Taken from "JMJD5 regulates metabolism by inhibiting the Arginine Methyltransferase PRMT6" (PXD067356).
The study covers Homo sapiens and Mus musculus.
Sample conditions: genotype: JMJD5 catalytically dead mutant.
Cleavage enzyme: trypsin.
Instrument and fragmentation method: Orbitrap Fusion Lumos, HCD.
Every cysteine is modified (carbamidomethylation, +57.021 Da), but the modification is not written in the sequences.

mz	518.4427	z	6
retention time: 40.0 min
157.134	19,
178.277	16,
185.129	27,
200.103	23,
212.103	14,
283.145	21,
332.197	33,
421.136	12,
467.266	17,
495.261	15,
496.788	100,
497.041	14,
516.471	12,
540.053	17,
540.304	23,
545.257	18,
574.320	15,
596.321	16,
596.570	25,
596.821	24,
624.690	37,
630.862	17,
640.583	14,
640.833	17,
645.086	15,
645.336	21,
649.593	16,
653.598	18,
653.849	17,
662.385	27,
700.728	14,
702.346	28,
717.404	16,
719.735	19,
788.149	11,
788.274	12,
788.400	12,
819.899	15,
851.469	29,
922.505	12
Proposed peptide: LAFYPNQDGDILRDQVLHEHIQRLSK
Conf.: fairly confident, 90%
Alternative assignments: -
Modified residues: none
Molecular formula: C138H217N41O41
Mass error: -1.0 ppm
Explained intensity: 41%
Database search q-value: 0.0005
Peaks accounted for:
y8-H2O++ 496.788
y15+++ 624.690
b3+ 332.197
y16+++ 662.385
b2+ 185.129
a2+ 157.134
y18+++ 719.735
a4+ 467.266
y10++ 630.862
y9++ 574.320
b4+ 495.261
y17+++ 700.728